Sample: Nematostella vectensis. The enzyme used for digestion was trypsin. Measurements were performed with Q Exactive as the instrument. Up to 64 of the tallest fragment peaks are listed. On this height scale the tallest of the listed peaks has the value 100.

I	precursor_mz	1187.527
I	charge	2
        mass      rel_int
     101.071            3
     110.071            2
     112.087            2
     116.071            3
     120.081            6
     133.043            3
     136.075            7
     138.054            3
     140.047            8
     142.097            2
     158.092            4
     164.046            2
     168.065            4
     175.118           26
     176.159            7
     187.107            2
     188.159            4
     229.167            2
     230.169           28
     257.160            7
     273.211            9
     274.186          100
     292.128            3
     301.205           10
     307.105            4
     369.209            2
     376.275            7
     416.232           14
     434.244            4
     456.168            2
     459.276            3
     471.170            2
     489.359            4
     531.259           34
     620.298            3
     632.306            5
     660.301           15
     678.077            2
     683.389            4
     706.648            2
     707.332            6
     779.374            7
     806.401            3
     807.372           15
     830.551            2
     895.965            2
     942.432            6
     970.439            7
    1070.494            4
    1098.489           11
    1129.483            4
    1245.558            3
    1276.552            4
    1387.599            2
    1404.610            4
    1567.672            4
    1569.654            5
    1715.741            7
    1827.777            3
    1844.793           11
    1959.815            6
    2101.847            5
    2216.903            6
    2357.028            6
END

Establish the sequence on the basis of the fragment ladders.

The neutral mass calculated from the precursor m/z 1187.527 and charge 2+ is 2373.039 Da.

y series, C-terminal end first, starting from the mass of water plus a proton (19.018):
y1 175.118: +156.100 = R
y2 274.186: +99.068 = V
y(n) 620.298: +346.112 = a gap, perhaps C(+57.02) + W
y(n) 707.332: +87.034 = S
y(n) 806.401: +99.069 = V
y(n) 1129.483: +323.082 = a gap, perhaps C(+57.02) + Y
y(n) 1276.552: +147.069 = F
y(n) 1404.610: +128.058 = Q
y(n) 1567.672: +163.062 = Y
Last y ion to MH+: 806.37 = residues not identified by this step

b-ion series, N-terminus onward, starting at 1.007 (a proton):
b1 301.205: +300.198 = A with the terminal +229.16
b2 416.232: +115.027 = D
b3 531.259: +115.027 = D
b4 660.301: +129.042 = E
b5 807.372: +147.071 = F
b6 970.439: +163.067 = Y
b7 1098.489: +128.050 = Q
b8 1245.558: +147.069 = F

That gives [TMT6plex]-ADDEFYQF[gap 323.082]VS[gap 346.112]VR; these steps do not settle the rest.

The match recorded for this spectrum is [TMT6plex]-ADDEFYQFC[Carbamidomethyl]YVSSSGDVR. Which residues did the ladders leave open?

The gap of 323.082 is C[Carbamidomethyl]Y, calculated 323.094.
The gap of 346.112 is SSGD, calculated 346.112.
Its calculated mass is 2373.042 Da, and the precursor gives 2373.039.

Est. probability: 0.99
Fragment matches: 175.118 y1; 274.186 y2; 620.298 y6; 707.332 y7; 806.401 y8; 1129.483 y10; 1276.552 y11; 1404.610 y12; 1567.672 y13; 301.205 b1; 416.232 b2; 531.259 b3; 660.301 b4; 807.372 b5; 970.439 b6; 1098.489 b7; 1245.558 b8; 158.092 y1-17; 257.160 y2-17; 1387.599 b9-18; 273.211 a1; 632.306 a4; 779.374 a5; 942.432 a6; 1070.494 a7; 187.107 int VS; 292.128 int YQ; 471.170 int FC[Carbamidomethyl]Y; 101.071 immonium Q; 112.087 immonium R-17; 120.081 immonium F; 133.043 immonium C(cam); 136.075 immonium Y; 230.169 whole tag